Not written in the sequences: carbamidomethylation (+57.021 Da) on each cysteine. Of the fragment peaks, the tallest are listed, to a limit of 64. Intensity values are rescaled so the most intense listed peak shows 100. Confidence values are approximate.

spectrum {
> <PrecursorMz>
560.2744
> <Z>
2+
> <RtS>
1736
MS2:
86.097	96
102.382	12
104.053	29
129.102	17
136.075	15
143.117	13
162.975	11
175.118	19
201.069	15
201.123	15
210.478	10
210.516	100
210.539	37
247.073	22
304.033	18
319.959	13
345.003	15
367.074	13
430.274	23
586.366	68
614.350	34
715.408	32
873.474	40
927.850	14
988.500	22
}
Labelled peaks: 86.10 = imm L/I, 104.05 = imm M, 175.12 = y1, 247.07 = b2, 430.27 = y4, 586.37 = y6, 715.41 = y7, 873.47 = y9, 988.50 = y10
Best candidate: MDGTEGVAAIR
Match confidence: 0.99
Formula: C45H78N14O17S | Monoisotopic mass: 1118.5390 Da | Precursor error: -4.2 ppm | Backbone bonds with an ion: 6 of 10 | Protein's organism: Toxoplasma gondii

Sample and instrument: The sample was taken from Toxoplasma gondii. The study characterizes a predicted protein phosphatase 2A complex (PP2A-2) and Daughter Cell Scaffold proteins needed for cytokinetic abscission in Toxoplasma gondii tachyzoites. Co-immunoprecipitation of epitope-tagged PP2A-A2 (myc) and PP2A-C2 (Ty) from conditional knockdown strains, with the parental DiCre strain as control, was analysed by mass spectrometry to find interacting partners, in one biological replicate; the soluble input fraction was also analysed. Proteolysis was carried out with trypsin. Instrument for these spectra: Q Exactive HF.